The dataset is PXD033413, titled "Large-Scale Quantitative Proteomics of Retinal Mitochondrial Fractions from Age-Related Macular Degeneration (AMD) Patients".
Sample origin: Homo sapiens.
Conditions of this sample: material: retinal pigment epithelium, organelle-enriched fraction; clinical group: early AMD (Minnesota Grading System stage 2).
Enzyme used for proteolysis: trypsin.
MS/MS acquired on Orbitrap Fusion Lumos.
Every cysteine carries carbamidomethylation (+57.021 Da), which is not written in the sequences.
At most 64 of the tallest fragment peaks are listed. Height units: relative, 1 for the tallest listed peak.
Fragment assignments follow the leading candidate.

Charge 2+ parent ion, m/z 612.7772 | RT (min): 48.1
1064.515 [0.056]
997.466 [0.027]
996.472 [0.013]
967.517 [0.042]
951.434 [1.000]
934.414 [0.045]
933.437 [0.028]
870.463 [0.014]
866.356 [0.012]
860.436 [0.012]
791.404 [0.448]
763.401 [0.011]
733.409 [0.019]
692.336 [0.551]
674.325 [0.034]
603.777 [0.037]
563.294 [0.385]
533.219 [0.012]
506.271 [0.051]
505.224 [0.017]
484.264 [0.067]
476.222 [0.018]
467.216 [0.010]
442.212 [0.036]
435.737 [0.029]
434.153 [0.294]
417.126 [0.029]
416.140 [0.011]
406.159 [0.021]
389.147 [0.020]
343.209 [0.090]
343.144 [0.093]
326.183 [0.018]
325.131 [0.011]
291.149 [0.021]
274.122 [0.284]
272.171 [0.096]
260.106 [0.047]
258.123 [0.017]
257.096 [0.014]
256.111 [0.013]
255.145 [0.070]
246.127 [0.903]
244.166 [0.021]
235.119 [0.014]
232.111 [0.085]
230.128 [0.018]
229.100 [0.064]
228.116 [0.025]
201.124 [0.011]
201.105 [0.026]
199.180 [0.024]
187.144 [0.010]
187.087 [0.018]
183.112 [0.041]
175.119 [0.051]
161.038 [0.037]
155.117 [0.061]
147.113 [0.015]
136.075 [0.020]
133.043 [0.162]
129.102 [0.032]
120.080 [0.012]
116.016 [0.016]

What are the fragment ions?
133.043 a1+; 136.075 imm. Y; 175.119 y1+; 232.111 int CV-CO; 246.127 a2+; 255.145 y2-NH3+; 256.111 b2-H2O+; 260.106 int CV; 272.171 y2+; 274.122 b2+; 326.183 y3-NH3+; 343.209 y3+; 389.147 int CVE; 406.159 a3+; 416.140 b3-H2O+; 434.153 b3+; 467.216 y8-H2O++; 476.222 y8++; 505.224 a4+; 506.271 y4+; 533.219 b4+; 563.294 y5+; 603.777 precursor-H2O++; 674.325 y6-H2O+; 692.336 y6+; 791.404 y7+; 934.414 y8-NH3+; 951.434 y8+; 1064.515 y9+

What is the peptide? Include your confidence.
CLCVEGYAPR, probability 0.99

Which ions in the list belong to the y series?
y1, y2, y3, y4, y5, y6, y7, y8 and y9.

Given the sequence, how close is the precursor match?
Calculation gives m/z 612.7786, hence an error of -2.3 ppm.